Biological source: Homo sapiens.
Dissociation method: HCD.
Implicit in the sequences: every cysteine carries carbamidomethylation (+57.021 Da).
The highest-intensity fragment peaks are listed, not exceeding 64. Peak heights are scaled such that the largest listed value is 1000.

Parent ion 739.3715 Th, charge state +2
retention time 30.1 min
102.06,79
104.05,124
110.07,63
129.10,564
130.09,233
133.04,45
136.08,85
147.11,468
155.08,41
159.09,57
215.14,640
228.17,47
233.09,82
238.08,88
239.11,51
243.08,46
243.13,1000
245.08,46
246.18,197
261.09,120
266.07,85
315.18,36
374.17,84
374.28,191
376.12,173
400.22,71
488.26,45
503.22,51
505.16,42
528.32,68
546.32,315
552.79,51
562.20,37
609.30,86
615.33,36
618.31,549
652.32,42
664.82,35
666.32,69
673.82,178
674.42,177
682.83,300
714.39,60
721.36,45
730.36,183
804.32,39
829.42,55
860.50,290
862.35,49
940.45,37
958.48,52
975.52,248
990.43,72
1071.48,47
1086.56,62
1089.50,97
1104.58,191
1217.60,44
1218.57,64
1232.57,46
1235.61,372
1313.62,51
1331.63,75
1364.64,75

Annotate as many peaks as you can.
147.11 is y1 +K, 246.18 is y2 +V, 374.28 is y3 +K, 546.32 is y5 +GD, 674.42 is y6 +K, 860.50 is y7 +W, 975.52 is y8 +D, 488.26 is y8++, 552.79 is y9++ +E, 1235.61 is y10 +M, 618.31 is y10++, 1364.64 is y11 +E, 682.83 is y11++, 243.13 is b2 +IE, 374.17 is b3 +M, 503.22 is b4 +E, 804.32 is b6 +DW, 1232.57 is b10, 1331.63 is b11 +V, 666.32 is b11++, 129.10 is y1-H2O, 130.09 is y1-NH3, 228.17 is y2-H2O, 528.32 is y5-H2O, 1086.56 is y9-H2O, 1217.60 is y10-H2O, 609.30 is y10-H2O++, 673.82 is y11-H2O++, 1313.62 is b11-H2O, 215.14 is a2, 730.36 is parent-H2O++, 233.09 is internal EM-CO, 245.08 is internal ED, 261.09 is internal EM, 315.18 is internal WK, 376.12 is internal MED, 400.22 is internal GDKV, 505.16 is internal EMED, 562.20 is internal MEDW, 102.06 is immonium E, 104.05 is immonium M, 159.09 is immonium W

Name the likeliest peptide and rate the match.
- IEMEDWKGDKVK: firm, 99%

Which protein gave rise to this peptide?
Fibrinogen beta chain (FGB, P02675), residues 342 to 353.

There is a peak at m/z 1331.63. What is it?
m/z 1331.63 = b11; the first 11 residues (IEMEDWKGDKV), charge 1+.

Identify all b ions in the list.
b2, b3, b4, b6, b10 and b11.